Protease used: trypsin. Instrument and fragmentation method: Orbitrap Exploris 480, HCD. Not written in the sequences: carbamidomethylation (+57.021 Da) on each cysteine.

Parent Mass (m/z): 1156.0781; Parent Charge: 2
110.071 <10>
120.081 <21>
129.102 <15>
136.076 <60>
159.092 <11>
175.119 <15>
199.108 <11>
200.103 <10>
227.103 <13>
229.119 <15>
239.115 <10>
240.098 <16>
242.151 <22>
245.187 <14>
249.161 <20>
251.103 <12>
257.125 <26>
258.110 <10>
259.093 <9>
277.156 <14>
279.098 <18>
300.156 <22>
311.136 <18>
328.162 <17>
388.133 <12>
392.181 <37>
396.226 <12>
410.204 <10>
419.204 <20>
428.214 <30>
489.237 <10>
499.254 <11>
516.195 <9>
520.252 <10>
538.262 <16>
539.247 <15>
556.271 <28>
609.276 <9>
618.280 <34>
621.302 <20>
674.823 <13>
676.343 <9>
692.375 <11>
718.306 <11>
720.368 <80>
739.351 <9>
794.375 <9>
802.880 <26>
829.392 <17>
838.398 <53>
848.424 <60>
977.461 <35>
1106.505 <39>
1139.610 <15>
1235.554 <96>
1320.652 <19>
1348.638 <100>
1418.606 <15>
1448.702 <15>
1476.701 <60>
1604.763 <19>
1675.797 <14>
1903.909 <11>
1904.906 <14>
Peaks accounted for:
y2 245.187
b3 419.204
b4 520.252
b5 621.302
b6 720.368
b7 848.424
b8 977.461
b9 1106.505
b10 1235.554
b10++ 618.280
b11 1348.638
b11++ 674.823
b12 1476.701
b13 1604.763
b13++ 802.880
b14 1675.797
b14++ 838.398
b16 1903.909
b10-H2O++ 609.276
b13-NH3++ 794.375
b14-H2O++ 829.392
a6 692.375
a11 1320.652
a12 1448.702
internal-QA 200.103
internal-LD 229.119
internal-QE-H2O 240.098
internal-IQ 242.151
internal-YI-CO 249.161
internal-DY-CO 251.103
internal-QQ 257.125
internal-QE 258.110
internal-EE 259.093
internal-YI 277.156
internal-DY 279.098
internal-ALD 300.156
internal-QQA 328.162
internal-EEE 388.133
internal-LDY 392.181
internal-QALD 428.214
internal-EIQQ 499.254
internal-QEEE 516.195
imm. F 120.081
imm. Y 136.076
b16 M+1 1904.906
Candidate: RFDTTVQEEEIQQALDYII
Posterior probability: 0.99
Other contenders: none close
PTMs: none
Formula: C102H159N25O36
Monoisotopic mass: 2310.1380 Da
Bonds covered: 14 of 18
Specificity: one end was not made by the enzyme
Residues the ladder does not order: R1-D3, L15-D16